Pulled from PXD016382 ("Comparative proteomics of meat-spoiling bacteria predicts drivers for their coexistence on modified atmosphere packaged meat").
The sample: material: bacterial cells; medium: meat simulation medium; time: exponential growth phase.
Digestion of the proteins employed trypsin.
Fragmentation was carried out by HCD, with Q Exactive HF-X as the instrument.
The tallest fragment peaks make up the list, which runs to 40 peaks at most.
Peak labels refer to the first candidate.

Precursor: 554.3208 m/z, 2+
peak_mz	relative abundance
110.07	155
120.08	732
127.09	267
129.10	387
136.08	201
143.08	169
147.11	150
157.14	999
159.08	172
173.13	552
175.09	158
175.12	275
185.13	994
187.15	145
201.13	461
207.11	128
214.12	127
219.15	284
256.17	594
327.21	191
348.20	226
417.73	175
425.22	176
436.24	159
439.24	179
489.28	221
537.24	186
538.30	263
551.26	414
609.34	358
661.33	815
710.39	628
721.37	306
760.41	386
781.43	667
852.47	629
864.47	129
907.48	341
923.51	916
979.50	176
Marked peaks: 136.08 = Imm-Y, 143.08 = internal AA, 157.14 = a2, 173.13 = internal LS-CO, 175.12 = y1, 185.13 = b2, 201.13 = internal LS, 214.12 = internal AAA, 256.17 = b3, 327.21 = b4, 417.73 = y8-H2O²⁺, 425.22 = y3, 538.30 = y4, 609.34 = y5, 710.39 = y6, 781.43 = y7, 852.47 = y8, 923.51 = y9
Ranked matches:
#1 ALAAATALSYR (99%)
Elemental formula: C49H82N14O15
Precursor mass error: +16.8 ppm
Protein's organism: Leuconostoc gelidum
Precursor neutral mass: 1106.627 Da
Specificity: one end was not made by the enzyme
Order not shown by the fragments: A1-L2, S9-Y10